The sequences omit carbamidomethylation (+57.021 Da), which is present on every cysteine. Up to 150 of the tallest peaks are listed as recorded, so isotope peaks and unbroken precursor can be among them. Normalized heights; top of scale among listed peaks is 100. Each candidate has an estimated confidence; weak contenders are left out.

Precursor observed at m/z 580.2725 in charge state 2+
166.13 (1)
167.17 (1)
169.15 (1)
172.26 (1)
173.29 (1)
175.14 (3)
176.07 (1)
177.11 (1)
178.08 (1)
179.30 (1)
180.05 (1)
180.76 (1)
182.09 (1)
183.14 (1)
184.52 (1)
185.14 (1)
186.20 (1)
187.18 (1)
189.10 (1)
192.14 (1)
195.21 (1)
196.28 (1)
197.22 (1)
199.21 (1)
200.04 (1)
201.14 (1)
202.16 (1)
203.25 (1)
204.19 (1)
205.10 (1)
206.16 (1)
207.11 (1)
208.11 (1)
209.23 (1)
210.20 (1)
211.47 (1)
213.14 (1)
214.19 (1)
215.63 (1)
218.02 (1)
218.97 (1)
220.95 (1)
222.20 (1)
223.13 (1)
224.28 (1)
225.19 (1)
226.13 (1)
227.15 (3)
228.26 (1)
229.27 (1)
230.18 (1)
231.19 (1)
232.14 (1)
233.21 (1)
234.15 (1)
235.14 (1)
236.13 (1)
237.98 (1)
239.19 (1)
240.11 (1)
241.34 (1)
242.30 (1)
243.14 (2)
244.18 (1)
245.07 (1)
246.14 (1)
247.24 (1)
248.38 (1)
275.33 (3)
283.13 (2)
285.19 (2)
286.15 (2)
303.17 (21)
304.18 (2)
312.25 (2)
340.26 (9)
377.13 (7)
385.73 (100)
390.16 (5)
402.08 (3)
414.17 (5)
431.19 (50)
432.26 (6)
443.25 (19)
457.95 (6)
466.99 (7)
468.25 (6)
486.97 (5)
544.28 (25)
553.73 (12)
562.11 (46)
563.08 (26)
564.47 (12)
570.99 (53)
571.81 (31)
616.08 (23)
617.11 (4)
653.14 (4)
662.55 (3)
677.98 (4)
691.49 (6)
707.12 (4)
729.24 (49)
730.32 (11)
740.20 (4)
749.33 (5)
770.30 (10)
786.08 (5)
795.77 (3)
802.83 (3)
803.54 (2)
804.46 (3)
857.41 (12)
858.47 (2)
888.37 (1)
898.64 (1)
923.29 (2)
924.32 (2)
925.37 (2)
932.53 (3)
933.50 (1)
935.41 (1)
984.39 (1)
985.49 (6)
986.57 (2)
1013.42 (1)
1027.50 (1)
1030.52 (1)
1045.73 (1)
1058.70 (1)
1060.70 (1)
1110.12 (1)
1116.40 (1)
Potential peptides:
1. (-17.03)-QYDPELQQR, probability 0.99
Modifications: cyclisation to pyroglutamate on the N-terminus | Error: -0.1 ppm | Residues whose order the peaks leave open: Q1-Y2
Annotated peaks: 175.14 (y1 +R); 303.17 (y2 +Q); 431.19 (y3 +Q); 544.28 (y4 +L); 770.30 (y6 +PE); 385.73 (y6++); 443.25 (y7++ +D); 390.16 (b3 +(-17.03)-QYD); 486.97 (b4 +P); 616.08 (b5 +E); 729.24 (b6 +L); 857.41 (b7 +Q); 985.49 (b8 +Q); 286.15 (y2-NH3); 414.17 (y3-NH3); 570.99 (prec-H2O++); 432.26 (y3 isotope); 617.11 (b5 isotope); 730.32 (b6 isotope); 858.47 (b7 isotope); 986.57 (b8 isotope)

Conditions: Organism: Arabidopsis thaliana. Proteolysis: trypsin. Tandem mass spectra were obtained on LTQ Orbitrap Velos. Fragments were measured at unit resolution, so match them within 0.5 m/z.